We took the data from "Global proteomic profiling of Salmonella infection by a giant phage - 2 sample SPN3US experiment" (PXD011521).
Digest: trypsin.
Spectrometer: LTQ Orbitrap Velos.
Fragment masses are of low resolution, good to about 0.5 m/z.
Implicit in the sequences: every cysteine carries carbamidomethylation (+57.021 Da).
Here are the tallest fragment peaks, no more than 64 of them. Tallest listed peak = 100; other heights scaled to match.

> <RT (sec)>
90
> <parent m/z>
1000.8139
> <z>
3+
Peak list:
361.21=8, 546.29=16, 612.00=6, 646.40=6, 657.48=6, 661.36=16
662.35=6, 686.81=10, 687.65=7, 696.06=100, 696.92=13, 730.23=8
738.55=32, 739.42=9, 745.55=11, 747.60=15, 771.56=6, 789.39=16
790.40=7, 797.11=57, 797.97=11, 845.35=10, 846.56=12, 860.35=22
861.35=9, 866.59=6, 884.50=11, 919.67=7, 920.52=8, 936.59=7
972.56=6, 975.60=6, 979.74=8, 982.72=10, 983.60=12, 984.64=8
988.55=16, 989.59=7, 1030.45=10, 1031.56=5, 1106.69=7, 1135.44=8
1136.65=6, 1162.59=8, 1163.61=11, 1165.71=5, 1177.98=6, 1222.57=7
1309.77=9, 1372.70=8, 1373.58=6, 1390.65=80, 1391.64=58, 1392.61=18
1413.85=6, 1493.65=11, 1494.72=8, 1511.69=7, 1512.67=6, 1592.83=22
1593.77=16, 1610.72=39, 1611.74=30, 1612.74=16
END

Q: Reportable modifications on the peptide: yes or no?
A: Negative.

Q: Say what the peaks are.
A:
| m/z | ion |
|---|---|
| 361.21 | y2 +WR |
| 546.29 | y4 +GQ |
| 661.36 | y5 +D |
| 789.39 | y6 +Q |
| 860.35 | y7 +A |
| 988.55 | y8 +Q |
| 1222.57 | y10 +SF |
| 612.00 | y10^2 |
| 1390.65 | y12 +PA |
| 696.06 | y12^2 |
| 745.55 | y13^2 +V |
| 846.56 | y15^2 +TT |
| 657.48 | b6 |
| 884.50 | b9 +GGL |
| 1162.59 | b11 +DY |
| 1309.77 | b12 +F |
| 1511.69 | b14 +TT |
| 1610.72 | b15 +V |
| 1413.85 | b26^2 |
| 1372.70 | y12-18 |
| 1163.61 | y21-18^2 |
| 866.59 | b9-18 |
| 1493.65 | b14-18 |
| 747.60 | b14-18^2 |
| 1592.83 | b15-18 |
| 797.11 | b15-18^2 |
| 845.35 | b16-18^2 |
| 662.35 | y5 13C |
| 790.40 | y6 13C |
| 861.35 | y7 13C |
| 989.59 | y8 13C |
| 1373.58 | y12-18 13C |
| 1391.64 | y12 13C |
| 1494.72 | b14-18 13C |
| 1512.67 | b14 13C |
| 1593.77 | b15-18 13C |
| 1611.74 | b15 13C |

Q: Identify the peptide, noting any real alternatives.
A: LIEATEGGLDYFTTVPASFQAQDGQWR [99%]

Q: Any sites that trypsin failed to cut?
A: Zero missed sites.

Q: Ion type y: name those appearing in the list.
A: y2, y4, y5, y6, y7, y8, y10, y12, y13 and y15.

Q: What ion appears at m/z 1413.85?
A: The peak at m/z 1413.85 is the ion b26^2, which here means the first 26 residues (LIEATEGGLDYFTTVPASFQAQDGQW), charge 2+.